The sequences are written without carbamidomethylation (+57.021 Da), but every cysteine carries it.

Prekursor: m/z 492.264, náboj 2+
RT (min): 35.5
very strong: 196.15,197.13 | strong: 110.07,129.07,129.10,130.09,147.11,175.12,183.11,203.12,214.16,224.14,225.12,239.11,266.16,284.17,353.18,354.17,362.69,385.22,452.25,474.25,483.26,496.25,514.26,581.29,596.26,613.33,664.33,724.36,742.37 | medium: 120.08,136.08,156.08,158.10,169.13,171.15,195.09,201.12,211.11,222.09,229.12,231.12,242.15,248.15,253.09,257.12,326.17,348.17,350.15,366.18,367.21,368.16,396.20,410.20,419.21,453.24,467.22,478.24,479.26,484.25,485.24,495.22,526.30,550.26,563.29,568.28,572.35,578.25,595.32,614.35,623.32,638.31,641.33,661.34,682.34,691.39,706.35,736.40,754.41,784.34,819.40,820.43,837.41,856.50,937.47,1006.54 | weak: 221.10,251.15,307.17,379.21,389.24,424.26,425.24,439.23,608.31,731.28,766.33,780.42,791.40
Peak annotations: 147.11 is y1 | 284.17 is y2 | 385.22 is y3 | 514.26 is y4 | 613.33 is y5 | 307.17 is y5^2 | 742.37 is y6 | 242.15 is b2 | 837.41 is b7 | 419.21 is b7^2 | 129.10 is y1-H2O | 130.09 is y1-NH3 | 266.16 is y2-H2O | 367.21 is y3-H2O | 496.25 is y4-H2O | 595.32 is y5-H2O | 724.36 is y6-H2O | 362.69 is y6-H2O^2 | 224.14 is b2-H2O | 225.12 is b2-NH3 | 353.18 is b3-H2O | 354.17 is b3-NH3 | 452.25 is b4-H2O | 581.29 is b5-H2O | 682.34 is b6-H2O | 819.40 is b7-H2O | 410.20 is b7-H2O^2 | 214.16 is a2 | 483.26 is parent-H2O^2 | 201.12 is EV-CO internal | 211.11 is EV-H2O internal | 221.10 is TH-H2O internal | 229.12 is EV internal | 239.11 is TH internal | 350.15 is ETH-H2O internal | 368.16 is ETH internal | 467.22 is VETH internal | 110.07 is immonium H
Best match: QIEVETHK, 99%
Mods: none | Intensity explained: 54% | Bonds covered: 6 of 7 | Organism: Homo sapiens | Measured neutral mass: 982.513 Da | Order not shown by the fragments: Q1-I2

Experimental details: Source species: Homo sapiens. Fragment ions were generated by HCD.